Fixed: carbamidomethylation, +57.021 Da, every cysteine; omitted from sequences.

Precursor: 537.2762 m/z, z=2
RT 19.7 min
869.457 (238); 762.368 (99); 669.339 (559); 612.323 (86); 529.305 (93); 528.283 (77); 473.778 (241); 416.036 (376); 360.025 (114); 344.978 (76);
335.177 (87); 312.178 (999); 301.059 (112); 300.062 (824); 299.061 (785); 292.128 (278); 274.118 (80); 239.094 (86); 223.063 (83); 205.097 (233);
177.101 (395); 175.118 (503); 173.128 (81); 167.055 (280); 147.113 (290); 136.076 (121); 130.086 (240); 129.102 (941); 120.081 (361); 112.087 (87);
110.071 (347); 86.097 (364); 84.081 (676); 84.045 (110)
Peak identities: {"y1": 175.118, "y2": 312.178, "y5": 612.323, "y6": 669.339, "y6^2+": 335.177, "y8": 869.457, "b2": 205.097, "b3": 292.128, "b8": 762.368, "b3-H2O": 274.118, "a2": 177.101, "immonium K-NH3": 84.081, "immonium L/I": 86.097, "immonium H": 110.071, "immonium R-NH3": 112.087, "immonium F": 120.081}
Candidates, best first: {"GFSLGGKDHR": 0.99}
Modifications: none; Calculated monoisotopic mass: 1072.5414 Da; Error: -3.3 ppm; Intensity explained: 52%; Source protein: RNA-binding protein 15 (DPMN_004839, A0A9D4MTE4); Position in protein: 404-413; Protein's organism: Dreissena polymorpha; Observed mass: 1072.538 Da

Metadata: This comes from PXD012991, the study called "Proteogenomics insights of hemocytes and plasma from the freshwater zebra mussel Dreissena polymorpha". The sample was taken from Dreissena polymorpha. The proteins were cleaved with trypsin. The spectra were recorded on Q Exactive.